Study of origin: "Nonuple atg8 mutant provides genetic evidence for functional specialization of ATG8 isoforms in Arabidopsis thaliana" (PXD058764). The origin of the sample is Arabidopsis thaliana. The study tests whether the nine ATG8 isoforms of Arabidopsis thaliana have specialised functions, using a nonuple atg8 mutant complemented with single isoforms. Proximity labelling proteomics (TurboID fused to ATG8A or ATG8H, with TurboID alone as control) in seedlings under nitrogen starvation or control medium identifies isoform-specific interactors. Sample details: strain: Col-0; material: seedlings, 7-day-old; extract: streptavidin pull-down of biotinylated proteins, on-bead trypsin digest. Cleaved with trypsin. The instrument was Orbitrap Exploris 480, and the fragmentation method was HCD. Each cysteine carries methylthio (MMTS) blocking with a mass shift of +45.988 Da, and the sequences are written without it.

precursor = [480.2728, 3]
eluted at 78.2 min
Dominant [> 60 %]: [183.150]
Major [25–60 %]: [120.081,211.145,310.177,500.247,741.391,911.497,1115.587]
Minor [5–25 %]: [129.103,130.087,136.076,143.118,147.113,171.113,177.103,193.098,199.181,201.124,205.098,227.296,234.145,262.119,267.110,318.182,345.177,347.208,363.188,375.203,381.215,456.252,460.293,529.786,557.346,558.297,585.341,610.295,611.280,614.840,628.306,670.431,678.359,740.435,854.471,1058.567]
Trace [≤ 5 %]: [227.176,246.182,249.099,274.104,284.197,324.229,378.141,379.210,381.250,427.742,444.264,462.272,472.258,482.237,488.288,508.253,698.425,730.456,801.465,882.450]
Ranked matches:
- PIIGFGLLQHESK: 0.99
Modifications: none; Molecular formula: C67H107N17O18; Error: -1.0 ppm; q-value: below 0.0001; Observed mass: 1437.797 Da
Peak annotations:
183.150 a2
120.081 Imm-F
211.145 b2
741.391 y6
500.247 y4
911.497 y8
1115.587 y10
147.113 y1
129.103 y1-H2O
177.103 int(GF-CO)
199.181 int(II-CO)
628.306 y5
558.297 y10++
611.280 y5-NH3
234.145 y2
171.113 int(IG)
614.840 y11++
529.786 y9++
130.087 y1-NH3
262.119 int(GFG)
456.252 y8++
143.118 int(IG-CO)
267.110 int(HE)
585.341 b6
375.203 int(IGFG)
610.295 y5-H2O
205.098 int(GF)
318.182 int(IGF)
345.177 y3-H2O
854.471 y7
363.188 y3
557.346 a6
1058.567 y9
670.431 a7
698.425 b7
227.176 int(II)
284.197 int(IIG)
508.253 int(LQHE)
324.229 b3
249.099 int(HE-H2O)
427.742 y7++
381.250 b4
379.210 int(LQH)
482.237 y4-H2O